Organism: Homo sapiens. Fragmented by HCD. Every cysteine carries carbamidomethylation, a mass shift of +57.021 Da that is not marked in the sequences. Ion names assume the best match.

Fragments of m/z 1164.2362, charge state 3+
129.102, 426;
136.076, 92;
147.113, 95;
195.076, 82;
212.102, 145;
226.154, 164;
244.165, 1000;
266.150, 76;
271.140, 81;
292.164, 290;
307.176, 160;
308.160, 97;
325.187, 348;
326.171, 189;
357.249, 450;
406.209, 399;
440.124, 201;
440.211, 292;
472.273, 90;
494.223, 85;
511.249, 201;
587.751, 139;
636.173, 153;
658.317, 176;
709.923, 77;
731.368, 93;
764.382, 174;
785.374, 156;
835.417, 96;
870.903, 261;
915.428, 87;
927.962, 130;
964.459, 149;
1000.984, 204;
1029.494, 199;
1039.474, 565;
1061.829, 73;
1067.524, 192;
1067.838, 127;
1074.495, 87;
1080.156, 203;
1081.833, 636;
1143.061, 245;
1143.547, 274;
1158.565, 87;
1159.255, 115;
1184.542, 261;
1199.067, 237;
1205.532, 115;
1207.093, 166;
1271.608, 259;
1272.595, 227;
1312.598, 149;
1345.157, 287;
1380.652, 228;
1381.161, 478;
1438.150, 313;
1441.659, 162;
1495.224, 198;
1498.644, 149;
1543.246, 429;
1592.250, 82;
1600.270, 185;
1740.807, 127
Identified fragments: 129.102: y1-18 | 136.076: imm. Y | 147.113: y1 | 212.102: internal-NP | 226.154: y2-18 | 244.165: y2 | 292.164: b2 | 325.187: internal-NPL | 326.171: internal-PLD | 357.249: y3 | 406.209: b3 | 440.211: internal-NPLD | 472.273: y4 | 731.368: b6 | 764.382: y6 | 785.374: y13(2+) | 835.417: y7 | 870.903: y15(2+) | 964.459: y8 | 1000.984: y17(2+) | 1143.061: y20(2+) | 1158.565: precursor-17(3+) | 1184.542: y10 | 1207.093: y21(2+) | 1271.608: y22(2+) | 1312.598: y11 | 1345.157: y23(2+) | 1380.652: y24(2+) | 1381.161: y24(2+) isotope | 1438.150: y25(2+) | 1441.659: y12 | 1543.246: y27(2+) | 1600.270: y28(2+) | 1740.807: y15
Suggested sequence: YKNPLDAFEQGQVFLGNKEQGYEAYEDLPK (confident, 99%)
Calculated monoisotopic mass: 3489.6729 Da
Error: +4.0 ppm
Bonds covered: 21 of 29
Protein match: Arf-GAP with dual PH domain-containing protein 2 (ADAP2, Q9NPF8)
Protein positions: 290-319